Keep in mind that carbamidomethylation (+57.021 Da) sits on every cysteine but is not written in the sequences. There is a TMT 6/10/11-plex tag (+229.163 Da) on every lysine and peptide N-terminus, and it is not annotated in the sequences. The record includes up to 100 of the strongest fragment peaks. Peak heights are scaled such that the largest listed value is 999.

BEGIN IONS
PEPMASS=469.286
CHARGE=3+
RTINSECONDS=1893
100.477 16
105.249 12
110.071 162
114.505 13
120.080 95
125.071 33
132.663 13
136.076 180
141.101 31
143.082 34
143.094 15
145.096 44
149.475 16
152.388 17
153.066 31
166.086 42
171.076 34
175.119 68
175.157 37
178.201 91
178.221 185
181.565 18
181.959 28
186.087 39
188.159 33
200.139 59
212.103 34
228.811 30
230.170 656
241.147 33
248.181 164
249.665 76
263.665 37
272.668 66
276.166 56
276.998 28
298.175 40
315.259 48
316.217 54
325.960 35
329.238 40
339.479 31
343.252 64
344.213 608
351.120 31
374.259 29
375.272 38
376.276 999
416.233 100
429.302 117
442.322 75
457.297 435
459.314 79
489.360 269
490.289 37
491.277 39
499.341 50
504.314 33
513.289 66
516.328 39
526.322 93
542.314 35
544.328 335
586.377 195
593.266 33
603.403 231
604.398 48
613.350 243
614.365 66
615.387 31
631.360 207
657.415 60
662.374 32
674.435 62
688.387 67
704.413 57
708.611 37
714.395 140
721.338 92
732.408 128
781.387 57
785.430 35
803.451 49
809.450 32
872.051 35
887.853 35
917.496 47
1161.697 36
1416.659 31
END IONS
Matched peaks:
* 186.087 = int. AN
* 230.170 = whole tag
* 316.217 = a_1
* 344.213 = b_1
* 376.276 = y_1
* 429.302 = a_2
* 457.297 = b_2
* 489.360 = y_2
* 526.322 = b_3-H2O
* 544.328 = b_3
* 586.377 = y_3-NH3
* 603.403 = y_3
* 613.350 = b_4-H2O
* 631.360 = b_4
* 657.415 = y_4-NH3
* 674.435 = y_4
* 704.413 = a_5
* 714.395 = b_5-H2O
* 732.408 = b_5
* 785.430 = b_6-H2O
* 803.451 = b_6
* 917.496 = b_7
Suggested sequence: NLSSTANLK
Probability: 0.99
Alternatives: none found
Modifications: only the fixed ones | Calculated monoisotopic mass: 1404.8342 Da | Bond coverage: 8 of 8 | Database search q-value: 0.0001 | From protein: Titin (Ttn, A2ASS6) | Protein positions: 13438-13446 | Measured neutral mass: 1404.836 Da

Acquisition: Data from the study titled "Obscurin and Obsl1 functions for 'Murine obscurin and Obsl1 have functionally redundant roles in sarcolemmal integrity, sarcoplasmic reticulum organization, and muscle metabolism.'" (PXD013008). Derived from Mus musculus. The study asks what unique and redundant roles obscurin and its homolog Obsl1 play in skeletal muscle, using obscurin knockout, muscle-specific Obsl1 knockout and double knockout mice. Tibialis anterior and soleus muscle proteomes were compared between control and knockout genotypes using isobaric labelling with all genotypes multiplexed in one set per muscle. Conditions of this sample: run type: fraction series; material: soleus muscle. Proteins were digested with trypsin. Spectra from LTQ Orbitrap Elite, fragmentation method HCD.